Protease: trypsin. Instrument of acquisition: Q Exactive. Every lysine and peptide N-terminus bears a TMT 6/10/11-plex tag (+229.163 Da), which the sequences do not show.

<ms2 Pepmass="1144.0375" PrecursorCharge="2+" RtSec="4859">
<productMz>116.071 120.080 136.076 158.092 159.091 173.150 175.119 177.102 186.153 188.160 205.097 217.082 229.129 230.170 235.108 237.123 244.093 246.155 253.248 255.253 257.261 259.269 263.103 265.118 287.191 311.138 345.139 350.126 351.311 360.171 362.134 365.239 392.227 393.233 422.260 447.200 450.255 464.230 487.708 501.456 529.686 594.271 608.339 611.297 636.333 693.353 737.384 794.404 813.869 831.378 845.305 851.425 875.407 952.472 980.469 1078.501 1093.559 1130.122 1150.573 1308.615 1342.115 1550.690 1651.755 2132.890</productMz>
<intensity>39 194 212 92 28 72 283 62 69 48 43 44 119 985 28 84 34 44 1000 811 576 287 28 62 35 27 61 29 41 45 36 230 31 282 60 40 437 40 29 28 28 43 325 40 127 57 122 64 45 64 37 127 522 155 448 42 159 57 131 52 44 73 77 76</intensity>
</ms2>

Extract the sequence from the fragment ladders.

Precursor at m/z 1144.0375 and 2+, hence neutral mass 2286.060 Da.

y ladder from the C-terminus, baseline water + proton = 19.018:
y1 175.119: +156.101 = R
y2 246.155: +71.036 = A
y4 464.230: +218.075 = a gap that fits A + M(+15.99), or M + S (order open)
y5 611.297: +147.067 = F
y7 875.407: +264.110 = a gap that fits T + Y (order open)
y(n) 1550.690: +675.283 = a gap, not read here
y(n) 1651.755: +101.065 = T
Delta (MH+ - last y): 635.31 = a gap, not read here

The b ladder begins at 1.007 (a proton) and is read from the N-terminus:
b1 393.233: +392.226 = Y with the terminal +229.16
b2 450.255: +57.022 = G
b3 636.333: +186.078 = W
b4 737.384: +101.051 = T
b5 794.404: +57.020 = G
b6 851.425: +57.021 = G
b7 980.469: +129.044 = E
b8 1093.559: +113.090 = L/I
b9 1150.573: +57.014 = G

Joining the ladders at b 1150.573 and y 875.407: 262.09 = a gap that fits D + F, or M + M (order open)

That gives YGWTGGELG<262.09><264.110>F<218.075>AR; these steps do not settle the rest. L is written for L/I.

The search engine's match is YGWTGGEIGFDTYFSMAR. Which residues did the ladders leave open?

The gap of 262.09 is FD, calculated 262.095.
The gap of 264.110 is TY, calculated 264.111.
The gap of 218.075 is SM, calculated 218.073.
Whole peptide: calculated 2286.062 Da, measured 2286.060.

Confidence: confident, 99%
Assigned peaks: 120.080: F immonium; 136.076: Y immonium; 158.092: y1-NH3; 159.091: W immonium; 175.119: y1; 177.102: int(GF-CO); 205.097: int(GF); 217.082: int(DT); 229.129: y2-NH3; 230.170: cleaved tag; 235.108: int(FS); 237.123: int(TY-CO); 244.093: int(GGE); 246.155: y2; 263.103: int(FD); 265.118: int(TY); 311.138: int(YF); 345.139: int(TGGE); 360.171: y3-NH3; 365.239: a1; 393.233: b1; 422.260: a2; 447.200: y4-NH3; 450.255: b2; 464.230: y4; 594.271: y5-NH3; 608.339: a3; 611.297: y5; 636.333: b3; 737.384: b4; 794.404: b5; 851.425: b6; 875.407: y7; 952.472: a7; 980.469: b7; 1093.559: b8; 1150.573: b9; 1550.690: y14; 1651.755: y15